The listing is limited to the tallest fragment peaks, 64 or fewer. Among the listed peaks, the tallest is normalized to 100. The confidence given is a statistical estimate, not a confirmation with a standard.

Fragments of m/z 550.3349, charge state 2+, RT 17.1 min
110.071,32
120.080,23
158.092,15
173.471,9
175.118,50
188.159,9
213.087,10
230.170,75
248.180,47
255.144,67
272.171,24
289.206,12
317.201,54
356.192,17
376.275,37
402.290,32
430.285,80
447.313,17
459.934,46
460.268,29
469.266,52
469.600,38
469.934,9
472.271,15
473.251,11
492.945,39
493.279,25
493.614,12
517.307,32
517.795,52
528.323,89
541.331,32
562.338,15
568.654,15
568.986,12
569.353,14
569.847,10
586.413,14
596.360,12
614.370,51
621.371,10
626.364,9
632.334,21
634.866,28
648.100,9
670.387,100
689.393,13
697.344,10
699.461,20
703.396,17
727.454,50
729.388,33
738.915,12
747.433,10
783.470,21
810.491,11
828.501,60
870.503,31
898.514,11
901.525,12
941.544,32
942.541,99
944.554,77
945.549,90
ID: [+229.1629]-SIPSITPR
Estimated confidence: high, 99%
Theoretical neutral mass: 1098.6600 Da
Error: -4.3 ppm
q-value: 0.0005
Protein: Uncharacterized protein (CTHT_0051490, G0SDE4)
Protein's organism: Chaetomium thermophilum
Precursor neutral mass: 1098.655 Da
Order not fixed by the main ion series: P3-S4
What each peak is:
175.118: y1
272.171: y2
670.387: y6
783.470: y7
317.201: b1
430.285: b2
614.370: b4
727.454: b5
828.501: b6
158.092: y1-NH3
255.144: y2-NH3
356.192: y3-NH3
596.360: b4-H2O
810.491: b6-H2O
289.206: a1
402.290: a2
699.461: a5
541.331: parent-H2O^2
230.170: cleaved tag

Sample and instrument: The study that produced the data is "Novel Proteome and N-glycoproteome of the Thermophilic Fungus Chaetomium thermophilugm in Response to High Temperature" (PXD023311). Sample: Thermochaetoides thermophila. Experimental condition: strain: CGMCC 3.17990; material: mycelium; medium: CCM medium; time: 3 days growth; temperature: 30, 50 and 55 °C mixed in one TMT set; fraction: 7. Enzyme: trypsin. Tandem mass spectra were obtained on Q Exactive Plus by means of HCD fragmentation.